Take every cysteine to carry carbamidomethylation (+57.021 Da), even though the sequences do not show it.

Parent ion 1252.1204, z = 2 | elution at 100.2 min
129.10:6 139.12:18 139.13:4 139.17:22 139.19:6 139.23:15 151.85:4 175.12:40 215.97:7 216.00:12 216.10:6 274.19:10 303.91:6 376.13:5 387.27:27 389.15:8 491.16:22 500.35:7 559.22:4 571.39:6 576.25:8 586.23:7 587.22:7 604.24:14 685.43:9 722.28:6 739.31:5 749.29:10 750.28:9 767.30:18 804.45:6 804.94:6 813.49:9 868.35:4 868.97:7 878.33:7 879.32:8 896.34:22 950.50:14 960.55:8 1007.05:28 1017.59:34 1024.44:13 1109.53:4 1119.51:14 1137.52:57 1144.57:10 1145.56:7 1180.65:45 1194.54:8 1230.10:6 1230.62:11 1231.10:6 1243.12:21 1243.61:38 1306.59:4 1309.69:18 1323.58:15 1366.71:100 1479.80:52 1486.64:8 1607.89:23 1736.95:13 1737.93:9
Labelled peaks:
- y1, 175.12
- y2, 274.19
- y3, 387.27
- y4, 500.35
- y5, 571.39
- y6, 685.43
- y7, 813.49
- y8, 960.55
- y9, 1017.59
- y10, 1180.65
- y11, 1309.69
- y12, 1366.71
- y13, 1479.80
- y14, 1607.89
- y14^2, 804.45
- y15, 1736.95
- y15^2, 868.97
- y16^2, 950.50
- y17^2, 1007.05
- y19^2, 1144.57
- b2, 216.10
- b3, 376.13
- b4, 491.16
- b5, 604.24
- b6, 767.30
- b7, 896.34
- b8, 1024.44
- b9, 1137.52
- b10, 1194.54
- b11, 1323.58
- b12, 1486.64
- b5-H2O, 586.23
- b5-NH3, 587.22
- b6-H2O, 749.29
- b6-NH3, 750.28
- b7-H2O, 878.33
- b7-NH3, 879.32
- b9-H2O, 1119.51
- a5, 576.25
- a6, 739.31
- a7, 868.35
- a9, 1109.53
- precursor-H2O^2, 1243.12
- precursor-NH3^2, 1243.61
- internal CDL, 389.15
- y14^2 13C, 804.94
Likeliest peptide: TNCDLYEKLGEYGFQNAILVR, confident
Mass error: +2.0 ppm | Explained intensity: 84% | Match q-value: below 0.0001 | Species: Mus musculus | Order not fixed by the main ion series: T1-N2

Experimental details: Species of origin: Mus musculus. Recorded for this sample: genotype: wild type; health: healthy. For digestion, trypsin was used. Note that the data were acquired on Q Exactive HF-X with HCD fragmentation.